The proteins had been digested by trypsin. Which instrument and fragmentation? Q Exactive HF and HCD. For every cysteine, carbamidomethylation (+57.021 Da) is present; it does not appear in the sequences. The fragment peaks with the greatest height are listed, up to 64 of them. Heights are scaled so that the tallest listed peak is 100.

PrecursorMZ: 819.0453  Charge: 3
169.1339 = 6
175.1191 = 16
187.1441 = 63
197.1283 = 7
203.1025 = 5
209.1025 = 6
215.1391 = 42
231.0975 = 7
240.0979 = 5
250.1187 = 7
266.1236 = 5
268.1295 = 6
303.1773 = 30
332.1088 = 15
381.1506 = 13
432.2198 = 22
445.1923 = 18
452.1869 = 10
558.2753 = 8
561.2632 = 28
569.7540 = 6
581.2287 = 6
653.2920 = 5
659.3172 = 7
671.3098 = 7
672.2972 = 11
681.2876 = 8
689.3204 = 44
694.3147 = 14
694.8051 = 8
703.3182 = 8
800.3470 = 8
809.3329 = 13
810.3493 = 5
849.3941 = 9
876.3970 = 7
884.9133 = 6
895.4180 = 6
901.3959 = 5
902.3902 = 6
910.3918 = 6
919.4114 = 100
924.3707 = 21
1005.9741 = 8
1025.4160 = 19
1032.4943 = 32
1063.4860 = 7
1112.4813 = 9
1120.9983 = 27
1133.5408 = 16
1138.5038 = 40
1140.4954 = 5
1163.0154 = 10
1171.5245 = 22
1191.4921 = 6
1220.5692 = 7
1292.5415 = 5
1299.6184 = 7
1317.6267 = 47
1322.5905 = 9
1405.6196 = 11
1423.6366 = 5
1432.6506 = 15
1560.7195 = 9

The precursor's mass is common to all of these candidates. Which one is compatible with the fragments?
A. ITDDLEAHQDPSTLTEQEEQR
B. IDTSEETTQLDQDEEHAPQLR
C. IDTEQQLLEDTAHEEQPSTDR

Final answer: A, ITDDLEAHQDPSTLTEQEEQR.

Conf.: confident, 99%
Assignments:
y7	919.4114
a2	187.1441
y11	1317.6267
y5	689.3204
b2	215.1391
b10	1138.5038
y8	1032.4943
y2	303.1773
y4	561.2632
y19^2	1120.9983
y20^2	1171.5245
y3	432.2198
b4	445.1923
y9	1133.5408
y1	175.1191
internal-TDD	332.1088
y12	1432.6506
internal-HQD	381.1506
y5-NH3	672.2972
b13-H2O	1405.6196
internal-AHQD	452.1869
y20-NH3^2	1163.0154
b12	1322.5905
y13	1560.7195
y14^2	849.3941
y19-NH3^2	1112.4813
b13-H2O^2	703.3182
b5	558.2753
y6-H2O	800.3470
y17^2	1005.9741
y18^2	1063.4860
internal-TE	231.0975
y5-H2O	671.3098
y10	1220.5692
y15-NH3^2	876.3970
y11^2	659.3172
b2-H2O	197.1283
y11-H2O	1299.6184
y15^2	884.9133
y7-NH3	902.3902
b8	895.4180
internal-AH	209.1025
b10^2	569.7540
b13	1423.6366
internal-TE-CO	203.1025
y7-H2O	901.3959
internal-HQ	266.1236